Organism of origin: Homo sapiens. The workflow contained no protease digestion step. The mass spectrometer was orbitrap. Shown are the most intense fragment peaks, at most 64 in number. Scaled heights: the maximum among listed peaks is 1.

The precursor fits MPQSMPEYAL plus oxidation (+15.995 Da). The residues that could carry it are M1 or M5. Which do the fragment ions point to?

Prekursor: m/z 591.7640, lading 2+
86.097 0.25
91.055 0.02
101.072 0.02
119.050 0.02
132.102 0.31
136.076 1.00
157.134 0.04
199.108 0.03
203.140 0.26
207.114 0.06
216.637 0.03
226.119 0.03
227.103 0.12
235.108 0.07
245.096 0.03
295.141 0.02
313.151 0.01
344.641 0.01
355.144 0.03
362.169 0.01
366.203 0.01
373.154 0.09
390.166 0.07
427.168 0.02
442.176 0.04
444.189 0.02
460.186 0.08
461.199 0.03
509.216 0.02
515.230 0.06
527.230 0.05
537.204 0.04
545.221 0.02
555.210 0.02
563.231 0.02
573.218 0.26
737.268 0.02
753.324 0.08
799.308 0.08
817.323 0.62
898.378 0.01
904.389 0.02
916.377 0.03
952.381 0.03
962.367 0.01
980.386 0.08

The signal assigned to b2 at 245.096, b3 at 373.154 and b4 at 460.186 is compatible with M1 and not with M5. M[Oxidation]PQSMPEYAL, with M1 as the site.

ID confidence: confident
Assignments:
- imm(Y), 136.076
- b7, 817.323
- y1, 132.102
- y2, 203.140
- b5-H2O, 573.218
- imm(L/I), 86.097
- internal PE, 227.103
- b3, 373.154
- b8, 980.386
- b7-H2O, 799.308
- b7-CH4SO, 753.324
- b4, 460.186
- internal YA, 235.108
- internal PEY, 390.166
- internal YA-CO, 207.114
- b5-CH4SO, 527.230
- b4-H2O, 442.176
- b2, 245.096
- internal PE-CO, 199.108
- b3-H2O, 355.144
- internal PQ, 226.119
- imm(Q), 101.072
- internal PQSM, 444.189
- internal PQS-H2O, 295.141
- b8-H2O, 962.367
- internal PQS, 313.151
- y3, 366.203